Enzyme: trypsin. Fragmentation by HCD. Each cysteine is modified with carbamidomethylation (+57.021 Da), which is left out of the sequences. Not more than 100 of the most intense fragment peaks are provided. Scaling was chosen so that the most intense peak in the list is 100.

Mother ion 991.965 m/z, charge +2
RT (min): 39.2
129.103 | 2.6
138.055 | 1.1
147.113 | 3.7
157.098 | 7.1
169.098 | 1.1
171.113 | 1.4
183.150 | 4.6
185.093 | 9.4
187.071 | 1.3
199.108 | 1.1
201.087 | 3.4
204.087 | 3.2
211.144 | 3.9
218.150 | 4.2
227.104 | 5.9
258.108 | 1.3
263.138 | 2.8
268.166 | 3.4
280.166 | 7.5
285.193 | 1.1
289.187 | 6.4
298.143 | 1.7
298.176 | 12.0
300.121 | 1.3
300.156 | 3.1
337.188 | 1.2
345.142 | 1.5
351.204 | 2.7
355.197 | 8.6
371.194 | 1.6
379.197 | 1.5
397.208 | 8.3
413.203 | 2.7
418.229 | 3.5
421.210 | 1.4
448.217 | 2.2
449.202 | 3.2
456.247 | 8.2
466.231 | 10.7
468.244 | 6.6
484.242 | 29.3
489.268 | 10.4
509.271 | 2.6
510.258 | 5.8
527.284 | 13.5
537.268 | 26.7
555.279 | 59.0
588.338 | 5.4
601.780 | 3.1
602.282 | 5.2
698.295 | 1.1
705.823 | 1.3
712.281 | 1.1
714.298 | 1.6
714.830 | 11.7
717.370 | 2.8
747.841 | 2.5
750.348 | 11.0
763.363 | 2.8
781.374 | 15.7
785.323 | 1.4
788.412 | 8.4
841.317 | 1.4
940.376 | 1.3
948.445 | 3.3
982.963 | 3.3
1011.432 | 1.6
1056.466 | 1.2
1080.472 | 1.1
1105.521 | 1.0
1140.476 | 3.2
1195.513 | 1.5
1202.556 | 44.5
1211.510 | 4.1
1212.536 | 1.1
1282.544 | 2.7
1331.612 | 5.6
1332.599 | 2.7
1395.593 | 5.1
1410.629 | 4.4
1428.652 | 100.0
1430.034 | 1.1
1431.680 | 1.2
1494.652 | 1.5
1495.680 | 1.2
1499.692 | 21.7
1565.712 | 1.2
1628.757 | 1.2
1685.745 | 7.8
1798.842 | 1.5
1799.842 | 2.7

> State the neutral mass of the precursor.
A neutral mass of 1981.915 Da follows from (m/z − 1.00728) × 2.

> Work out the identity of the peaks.
147.113 y1 +K; 218.150 y2 +A; 289.187 y3 +A; 418.229 y4 +E; 489.268 y5 +A; 588.338 y6 +V; 717.370 y7 +E; 788.412 y8 +A; 1202.556 y12; 601.780 y12++; 1331.612 y13 +E; 1428.652 y14 +P; 714.830 y14++; 1499.692 y15 +A; 750.348 y15++; 1685.745 y17 +GE; 1798.842 y18 +L; 948.445 y19++ +P; 185.093 b2 +SP; 298.176 b3 +L; 355.197 b4 +G; 484.242 b5 +E; 555.279 b6 +A; 781.374 b8 +PE; 1080.472 b11 +PDS; 1195.513 b12 +D; 1395.593 b14 +AE; 1494.652 b15 +V; 1565.712 b16 +A; 129.103 y1-H2O; 1410.629 y14-H2O; 705.823 y14-H2O++; 280.166 b3-H2O; 337.188 b4-H2O; 466.231 b5-H2O; 537.268 b6-H2O; 763.363 b8-H2O; 157.098 a2; 456.247 a5; 527.284 a6; 982.963 parent-H2O++; 169.098 int AP; 171.113 int LG; 183.150 int PL-CO; 187.071 int GE; 199.108 int PE-CO; 201.087 int EA; 211.144 int PL; 227.104 int PE; 258.108 int GEA; 268.166 int PLG; 298.143 int EAP; 300.121 int PDS; 300.156 int LGE; 371.194 int LGEA; 397.208 int PLGE; 468.244 int PLGEA; 1799.842 y18 M+1

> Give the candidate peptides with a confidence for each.
SPLGEAPEPDSDAEVAEAAK
P(correct): 0.99
Not ruled out: none in contention